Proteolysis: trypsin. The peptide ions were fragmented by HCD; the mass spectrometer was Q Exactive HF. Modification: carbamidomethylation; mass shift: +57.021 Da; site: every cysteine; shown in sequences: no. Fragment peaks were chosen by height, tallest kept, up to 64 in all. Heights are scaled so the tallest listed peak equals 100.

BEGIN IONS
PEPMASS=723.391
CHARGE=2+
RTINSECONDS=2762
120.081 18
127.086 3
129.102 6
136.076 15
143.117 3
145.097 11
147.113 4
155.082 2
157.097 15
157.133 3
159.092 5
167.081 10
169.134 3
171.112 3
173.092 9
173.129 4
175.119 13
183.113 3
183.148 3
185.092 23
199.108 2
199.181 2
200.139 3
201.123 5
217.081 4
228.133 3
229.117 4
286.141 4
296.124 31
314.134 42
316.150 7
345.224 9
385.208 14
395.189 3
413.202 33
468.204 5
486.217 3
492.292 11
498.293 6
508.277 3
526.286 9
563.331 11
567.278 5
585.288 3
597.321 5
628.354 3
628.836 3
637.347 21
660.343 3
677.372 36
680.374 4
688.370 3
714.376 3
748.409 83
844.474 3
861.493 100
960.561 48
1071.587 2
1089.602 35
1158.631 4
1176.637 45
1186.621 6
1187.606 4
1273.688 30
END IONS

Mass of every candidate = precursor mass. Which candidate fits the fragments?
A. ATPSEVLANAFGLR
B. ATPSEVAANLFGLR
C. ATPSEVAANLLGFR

Choose A, ATPSEVLANAFGLR. Count the b and y ions that match: 15 for A, 12 for B and 11 for C.

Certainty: 99%
Labelled peaks:
120.081 → F immonium
143.117 → int(GL-CO)
145.097 → a2
155.082 → b2-H2O
157.097 → int(PS-CO)
167.081 → int(PS-H2O)
171.112 → int(GL)
173.092 → b2
175.119 → y1
185.092 → int(PS)
199.108 → int(TP)
201.123 → int(EV-CO)
217.081 → int(SE)
229.117 → int(EV)
286.141 → int(TPS)
296.124 → int(PSE-H2O)
314.134 → int(PSE)
316.150 → int(SEV)
345.224 → y3
413.202 → int(PSEV)
468.204 → b5-H2O
486.217 → b5
492.292 → y4
526.286 → int(PSEVL)
563.331 → y5
567.278 → b6-H2O
585.288 → b6
597.321 → int(PSEVLA)
628.836 → y12-NH3++
637.347 → y12++
660.343 → y6-NH3
677.372 → y6
748.409 → y7
844.474 → y8-NH3
861.493 → y8
960.561 → y9
1071.587 → y10-H2O
1089.602 → y10
1158.631 → y11-H2O
1176.637 → y11
1273.688 → y12